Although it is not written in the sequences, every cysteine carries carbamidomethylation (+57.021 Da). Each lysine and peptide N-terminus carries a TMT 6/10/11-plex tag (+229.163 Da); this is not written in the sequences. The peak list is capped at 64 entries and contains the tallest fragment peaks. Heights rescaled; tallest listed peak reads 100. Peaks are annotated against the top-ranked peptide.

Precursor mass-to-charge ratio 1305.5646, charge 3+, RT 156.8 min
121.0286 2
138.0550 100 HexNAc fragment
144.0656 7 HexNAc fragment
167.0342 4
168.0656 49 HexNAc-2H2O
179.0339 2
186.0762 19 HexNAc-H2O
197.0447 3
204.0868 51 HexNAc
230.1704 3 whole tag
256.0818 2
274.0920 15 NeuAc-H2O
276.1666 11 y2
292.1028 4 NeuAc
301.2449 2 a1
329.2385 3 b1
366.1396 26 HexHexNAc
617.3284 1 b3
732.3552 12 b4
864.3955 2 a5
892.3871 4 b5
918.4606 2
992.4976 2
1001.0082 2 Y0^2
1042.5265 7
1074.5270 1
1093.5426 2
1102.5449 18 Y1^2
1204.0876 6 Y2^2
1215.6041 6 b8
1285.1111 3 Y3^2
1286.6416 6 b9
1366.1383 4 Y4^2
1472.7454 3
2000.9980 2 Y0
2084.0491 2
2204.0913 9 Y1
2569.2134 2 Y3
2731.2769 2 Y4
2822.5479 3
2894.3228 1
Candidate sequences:
#1 VCQDCPLLAPLN(HexNAc4Hex5NeuAc1)DTR [90%]
PTMs: an N-glycan of composition HexNAc4Hex5NeuAc1 on N12
Molecular formula: C154[13C]4H261N28[15N]O80S2
Calculated monoisotopic mass: 3913.6793 Da
Share of listed intensity explained: 91%
Bonds covered: 7 of 14
Protein: Alpha-2-HS-glycoprotein (AHSG, P02765)
Location: 145-159
Protein's organism: Homo sapiens
Neutral mass: 3913.672 Da
Order not shown by the fragments: C2-Q3, P6-L8, P10-D13, T14-R15

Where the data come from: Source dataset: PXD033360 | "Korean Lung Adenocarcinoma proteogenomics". The sample was taken from Homo sapiens. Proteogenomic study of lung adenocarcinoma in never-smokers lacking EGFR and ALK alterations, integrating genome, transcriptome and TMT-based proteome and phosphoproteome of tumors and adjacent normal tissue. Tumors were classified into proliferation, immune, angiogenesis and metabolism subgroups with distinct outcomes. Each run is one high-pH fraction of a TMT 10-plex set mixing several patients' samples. The sample was digested using trypsin. Precursors were fragmented using HCD; instrument: Q Exactive.